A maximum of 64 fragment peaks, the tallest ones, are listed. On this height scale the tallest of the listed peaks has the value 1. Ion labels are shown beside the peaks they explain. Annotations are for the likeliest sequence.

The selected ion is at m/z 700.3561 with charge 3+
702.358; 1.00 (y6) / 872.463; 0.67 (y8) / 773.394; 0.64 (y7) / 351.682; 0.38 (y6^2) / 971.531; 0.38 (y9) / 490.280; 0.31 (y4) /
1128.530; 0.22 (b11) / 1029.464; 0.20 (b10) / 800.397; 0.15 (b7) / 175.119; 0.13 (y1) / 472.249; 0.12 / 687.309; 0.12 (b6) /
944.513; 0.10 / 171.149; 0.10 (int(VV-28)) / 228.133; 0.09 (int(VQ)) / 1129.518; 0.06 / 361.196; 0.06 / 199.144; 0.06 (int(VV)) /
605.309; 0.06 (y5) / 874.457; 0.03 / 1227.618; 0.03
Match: EGVQC(+57.02)LIGN(+0.98)GVVVAPDALMR
Confidence: very likely, 90%
Elemental formula: C89H151N25O29S2; Mass error: -4.1 ppm; Intensity explained: 92%; Bond coverage: 10 of 19; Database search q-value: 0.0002; Protein match: Adenylosuccinate synthetase (purA, Q88DD8); Taxon: Pseudomonas putida; Neutral mass: 2098.046 Da; Order taken from the database: E1-L6, G8-G10, A17-M19

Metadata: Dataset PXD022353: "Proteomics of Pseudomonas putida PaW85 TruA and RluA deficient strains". The sample originates from Pseudomonas putida KT2440. Experimental condition: strain: PaW85 (KT2440 isogenic); material: whole cells; genotype: truA deletion; medium: M9 glucose + casamino acids; time: mid-log phase. Peptides were produced with trypsin as the protease. Acquisition instrument: LTQ Orbitrap XL.